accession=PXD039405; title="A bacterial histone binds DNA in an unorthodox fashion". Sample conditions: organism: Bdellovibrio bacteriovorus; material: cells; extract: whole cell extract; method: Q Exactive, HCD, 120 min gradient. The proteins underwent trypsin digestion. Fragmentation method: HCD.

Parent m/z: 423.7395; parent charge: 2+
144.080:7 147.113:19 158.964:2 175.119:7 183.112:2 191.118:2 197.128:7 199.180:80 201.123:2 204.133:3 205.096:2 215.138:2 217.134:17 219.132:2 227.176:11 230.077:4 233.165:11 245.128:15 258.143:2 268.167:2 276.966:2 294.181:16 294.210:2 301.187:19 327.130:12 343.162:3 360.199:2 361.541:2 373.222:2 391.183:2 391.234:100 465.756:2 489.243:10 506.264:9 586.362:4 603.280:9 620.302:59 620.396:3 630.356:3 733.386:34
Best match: LINDPFK, probability 0.99
Molecular formula: C40H63N9O11
Calculated monoisotopic mass: 845.4647 Da
Precursor mass error: -0.3 ppm
Matched intensity: 79%
Backbone bonds with an ion: 6 of 6
Fragment annotation: y1 = 147.113, a2 = 199.180, internal-PF-CO = 217.134, b2 = 227.176, internal-ND = 230.077, internal-PF = 245.128, y2 = 294.181, internal-NDP = 327.130, internal-IND = 343.162, y3-H2O = 373.222, y3 = 391.234, y4 = 506.264, y5-NH3 = 603.280, y5 = 620.302, y6 = 733.386